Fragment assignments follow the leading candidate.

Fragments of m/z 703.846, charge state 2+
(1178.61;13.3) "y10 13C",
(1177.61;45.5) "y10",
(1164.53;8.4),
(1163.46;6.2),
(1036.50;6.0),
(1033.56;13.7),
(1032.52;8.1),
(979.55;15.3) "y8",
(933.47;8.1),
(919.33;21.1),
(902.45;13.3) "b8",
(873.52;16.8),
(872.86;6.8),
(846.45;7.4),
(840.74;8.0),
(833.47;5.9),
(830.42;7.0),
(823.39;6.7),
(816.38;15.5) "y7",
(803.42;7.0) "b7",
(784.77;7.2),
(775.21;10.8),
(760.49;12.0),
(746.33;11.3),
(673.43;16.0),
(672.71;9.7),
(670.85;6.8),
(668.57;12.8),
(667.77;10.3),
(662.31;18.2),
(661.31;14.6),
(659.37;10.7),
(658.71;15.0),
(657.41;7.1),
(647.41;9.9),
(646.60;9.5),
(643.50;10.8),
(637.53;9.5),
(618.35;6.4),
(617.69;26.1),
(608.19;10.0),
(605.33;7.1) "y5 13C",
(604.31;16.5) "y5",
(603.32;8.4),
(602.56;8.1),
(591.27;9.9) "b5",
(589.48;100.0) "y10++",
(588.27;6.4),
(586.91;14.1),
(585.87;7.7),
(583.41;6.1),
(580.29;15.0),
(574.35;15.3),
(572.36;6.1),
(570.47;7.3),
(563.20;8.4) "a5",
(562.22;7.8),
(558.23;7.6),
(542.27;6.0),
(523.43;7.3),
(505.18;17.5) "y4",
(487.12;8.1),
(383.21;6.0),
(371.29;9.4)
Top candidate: [+57.0215]-GDPTYLVVENDK (prob. 0.50); or GD[+57.0215]PTYLVVENDK (prob. 0.20); or other (prob. 0.30)
Localization is not certain.
Measured neutral mass: 1405.677 Da

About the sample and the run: Sample origin: Arabidopsis thaliana. Sample conditions: strain: Col-0; material: whole seedlings; genotype: wild type; treatment: GFP-Trap pull-down; time: 2 weeks; medium: half-strength MS agar; extract: GFP-Trap co-immunoprecipitate, in-gel trypsin digest. Proteins were cut into peptides with trypsin. Acquisition details: instrument LTQ Orbitrap Velos, fragmentation CID. Fragments were measured at unit resolution, so match them within 0.5 m/z.